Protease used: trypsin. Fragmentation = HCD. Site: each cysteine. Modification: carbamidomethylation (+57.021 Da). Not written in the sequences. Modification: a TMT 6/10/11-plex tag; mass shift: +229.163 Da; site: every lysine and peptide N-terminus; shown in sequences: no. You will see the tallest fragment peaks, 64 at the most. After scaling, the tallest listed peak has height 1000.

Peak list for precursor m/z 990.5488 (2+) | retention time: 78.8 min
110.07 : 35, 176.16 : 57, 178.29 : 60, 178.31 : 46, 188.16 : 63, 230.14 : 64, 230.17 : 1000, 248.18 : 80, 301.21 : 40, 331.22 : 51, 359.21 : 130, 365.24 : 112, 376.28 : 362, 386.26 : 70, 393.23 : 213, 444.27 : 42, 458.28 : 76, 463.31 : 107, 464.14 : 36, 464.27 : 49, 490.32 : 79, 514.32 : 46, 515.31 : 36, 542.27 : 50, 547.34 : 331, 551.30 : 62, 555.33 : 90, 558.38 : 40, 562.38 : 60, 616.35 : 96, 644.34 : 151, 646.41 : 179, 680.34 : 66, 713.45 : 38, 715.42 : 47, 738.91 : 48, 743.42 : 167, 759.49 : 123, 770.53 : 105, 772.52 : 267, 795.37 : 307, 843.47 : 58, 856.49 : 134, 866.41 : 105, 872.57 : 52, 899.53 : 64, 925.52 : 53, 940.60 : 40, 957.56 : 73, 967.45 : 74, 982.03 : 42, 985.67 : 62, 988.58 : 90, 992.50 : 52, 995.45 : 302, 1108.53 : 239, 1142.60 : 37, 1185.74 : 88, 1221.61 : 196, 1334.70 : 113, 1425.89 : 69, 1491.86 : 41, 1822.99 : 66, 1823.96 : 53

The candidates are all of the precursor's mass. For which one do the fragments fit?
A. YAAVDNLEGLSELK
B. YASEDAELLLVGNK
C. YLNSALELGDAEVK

It is B, YASEDAELLLVGNK. Matched b and y fragment ions: 4 for A, 19 for B and 2 for C.

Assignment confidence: 90%
What each peak is: intact tag (230.17), y1 (376.28), y3 (547.34), b5 (795.37), b7 (995.45), b8 (1108.53), b1 (393.23), b9 (1221.61), y4 (646.41), y5 (759.49), b10 (1334.70), a1 (365.24), b6 (866.41), y9 (1185.74), y2 (490.32), a7 (967.45), b4 (680.34), b3 (551.30), y7 (985.67), y6 (872.57), b2 (464.27), y11++ (715.42), p-NH3++ (982.03)